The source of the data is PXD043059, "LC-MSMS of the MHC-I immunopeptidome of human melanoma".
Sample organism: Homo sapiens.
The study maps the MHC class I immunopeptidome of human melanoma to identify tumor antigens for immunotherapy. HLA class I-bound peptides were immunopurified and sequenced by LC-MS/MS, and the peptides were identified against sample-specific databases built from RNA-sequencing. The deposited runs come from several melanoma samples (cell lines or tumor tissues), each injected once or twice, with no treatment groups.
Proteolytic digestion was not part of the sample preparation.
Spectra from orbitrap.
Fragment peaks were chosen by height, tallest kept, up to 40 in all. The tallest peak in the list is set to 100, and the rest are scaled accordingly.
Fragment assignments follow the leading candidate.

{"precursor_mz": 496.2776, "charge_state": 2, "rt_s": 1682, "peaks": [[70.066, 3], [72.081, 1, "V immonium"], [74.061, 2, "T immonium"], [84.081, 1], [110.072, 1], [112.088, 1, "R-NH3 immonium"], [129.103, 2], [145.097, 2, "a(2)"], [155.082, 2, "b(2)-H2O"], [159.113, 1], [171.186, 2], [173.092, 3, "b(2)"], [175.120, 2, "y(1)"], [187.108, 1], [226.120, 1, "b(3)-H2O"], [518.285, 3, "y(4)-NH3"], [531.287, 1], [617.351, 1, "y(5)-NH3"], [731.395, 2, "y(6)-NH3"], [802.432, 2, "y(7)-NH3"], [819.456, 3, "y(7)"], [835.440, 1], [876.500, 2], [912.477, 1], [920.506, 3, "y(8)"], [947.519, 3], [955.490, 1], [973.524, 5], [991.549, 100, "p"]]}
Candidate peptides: {"ATANVFRGR": "probable, 90%"}
Formula: C42H70N16O12
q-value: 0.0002
Protein match: Serine/threonine-protein kinase TBK1 (TBK1, Q9UHD2)
Position in protein: 19-27
Taxon: Homo sapiens
Order not shown by the fragments: A3-G8